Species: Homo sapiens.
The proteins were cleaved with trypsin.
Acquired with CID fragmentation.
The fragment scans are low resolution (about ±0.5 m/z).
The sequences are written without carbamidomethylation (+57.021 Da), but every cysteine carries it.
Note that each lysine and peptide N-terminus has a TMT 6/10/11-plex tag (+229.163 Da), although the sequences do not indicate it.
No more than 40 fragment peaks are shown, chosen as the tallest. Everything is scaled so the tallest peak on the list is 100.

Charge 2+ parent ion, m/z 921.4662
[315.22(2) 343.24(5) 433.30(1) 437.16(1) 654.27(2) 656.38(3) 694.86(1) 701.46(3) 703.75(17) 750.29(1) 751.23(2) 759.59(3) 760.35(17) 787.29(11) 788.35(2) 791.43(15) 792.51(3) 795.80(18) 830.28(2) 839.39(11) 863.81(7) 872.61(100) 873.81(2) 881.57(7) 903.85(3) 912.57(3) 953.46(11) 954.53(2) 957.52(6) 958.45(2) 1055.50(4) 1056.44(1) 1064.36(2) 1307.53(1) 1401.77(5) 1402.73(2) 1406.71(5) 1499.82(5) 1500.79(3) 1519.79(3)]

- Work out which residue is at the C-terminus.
  It is lysine (K).

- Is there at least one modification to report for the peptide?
  Yes, this peptide has phosphorylation on S7.

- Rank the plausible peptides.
  IPSEMPS[+79.9663]PNFGK - 0.99

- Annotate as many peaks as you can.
  - 872.61: p-H3PO4^2+
- 791.43: y5
- 953.46: b7-H3PO4
- 787.29: b5
- 957.52: y7-H3PO4
- 1499.82: y11
- 343.24: b1
- 1401.77: y11-H3PO4
- 1055.50: y7
- 912.57: p-H2O^2+
- 792.51: y5 13C
- 1500.79: y11 13C
- 701.46: y11-H3PO4^2+
- 656.38: b4
- 788.35: b5 13C
- 954.53: b7-H3PO4 13C
- 315.22: a1
- 1056.44: y7 13C
- 433.30: y2